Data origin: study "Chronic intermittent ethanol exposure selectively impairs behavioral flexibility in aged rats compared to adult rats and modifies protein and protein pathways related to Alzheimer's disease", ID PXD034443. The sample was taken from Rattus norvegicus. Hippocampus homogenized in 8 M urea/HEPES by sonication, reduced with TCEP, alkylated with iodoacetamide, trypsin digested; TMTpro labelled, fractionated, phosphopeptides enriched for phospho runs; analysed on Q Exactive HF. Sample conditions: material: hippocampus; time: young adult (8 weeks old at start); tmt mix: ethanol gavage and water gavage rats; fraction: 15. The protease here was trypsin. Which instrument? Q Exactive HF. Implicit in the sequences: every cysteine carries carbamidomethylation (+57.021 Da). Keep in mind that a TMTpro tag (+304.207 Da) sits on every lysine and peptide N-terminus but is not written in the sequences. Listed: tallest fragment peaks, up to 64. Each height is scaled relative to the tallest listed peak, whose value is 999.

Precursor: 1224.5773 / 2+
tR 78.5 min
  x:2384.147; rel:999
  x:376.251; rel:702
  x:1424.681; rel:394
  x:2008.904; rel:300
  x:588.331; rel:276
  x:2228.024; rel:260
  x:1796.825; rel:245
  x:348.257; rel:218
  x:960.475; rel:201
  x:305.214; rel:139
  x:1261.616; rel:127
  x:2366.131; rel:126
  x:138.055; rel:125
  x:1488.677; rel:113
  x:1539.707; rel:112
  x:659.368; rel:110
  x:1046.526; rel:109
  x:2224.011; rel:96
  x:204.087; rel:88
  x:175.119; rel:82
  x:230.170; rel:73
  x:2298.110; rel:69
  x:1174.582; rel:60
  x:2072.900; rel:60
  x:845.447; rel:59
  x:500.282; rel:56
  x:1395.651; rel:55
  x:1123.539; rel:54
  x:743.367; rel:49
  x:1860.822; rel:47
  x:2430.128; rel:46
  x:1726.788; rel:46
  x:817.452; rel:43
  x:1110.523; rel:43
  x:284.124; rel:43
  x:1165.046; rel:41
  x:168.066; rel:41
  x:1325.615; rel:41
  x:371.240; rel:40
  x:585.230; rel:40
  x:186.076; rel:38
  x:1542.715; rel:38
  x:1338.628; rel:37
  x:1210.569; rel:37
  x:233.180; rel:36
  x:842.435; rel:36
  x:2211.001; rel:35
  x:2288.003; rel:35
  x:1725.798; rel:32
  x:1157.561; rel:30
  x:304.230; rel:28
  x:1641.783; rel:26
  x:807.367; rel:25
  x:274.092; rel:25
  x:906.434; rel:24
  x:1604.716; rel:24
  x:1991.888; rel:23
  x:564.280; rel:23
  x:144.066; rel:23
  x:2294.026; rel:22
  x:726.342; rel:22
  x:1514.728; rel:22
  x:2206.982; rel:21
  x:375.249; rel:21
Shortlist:
1) APDAWDYSQGFVNEEM[Oxidation]IR: 0.99
Modified residues: oxidation on M16; Monoisotopic mass: 2447.1388 Da; Matched intensity: 63%; Backbone bonds with an ion: 13 of 17; Source protein: NADH-cytochrome b5 reductase 3 (Cyb5r3, P20070); Residues: 242-259; Organism: Rattus norvegicus; Measured neutral mass: 2447.140 Da; Order not fixed by the main ion series: P2-D3, N13-E14, E15-I17
Fragment ions:
m/z 175.119: y1
m/z 564.280: y4
m/z 807.367: y6
m/z 906.434: y7
m/z 1110.523: y9
m/z 1325.615: y11
m/z 1488.677: y12
m/z 1860.822: y15
m/z 2072.900: y17
m/z 376.251: b1
m/z 588.331: b3
m/z 659.368: b4
m/z 845.447: b5
m/z 960.475: b6
m/z 1123.539: b7
m/z 1210.569: b8
m/z 1338.628: b9
m/z 1395.651: b10
m/z 1542.715: b11
m/z 1641.783: b12
m/z 371.240: y3-CH4SO
m/z 500.282: y4-CH4SO
m/z 743.367: y6-CH4SO
m/z 842.435: y7-CH4SO
m/z 1046.526: y9-CH4SO
m/z 1174.582: y10-CH4SO
m/z 1261.616: y11-CH4SO
m/z 1424.681: y12-CH4SO
m/z 1539.707: y13-CH4SO
m/z 1796.825: y15-CH4SO
m/z 2008.904: y17-CH4SO
m/z 348.257: a1
m/z 817.452: a5
m/z 1514.728: a11
m/z 284.124: PDA internal
m/z 585.230: PDAWD internal
m/z 305.214: cleaved tag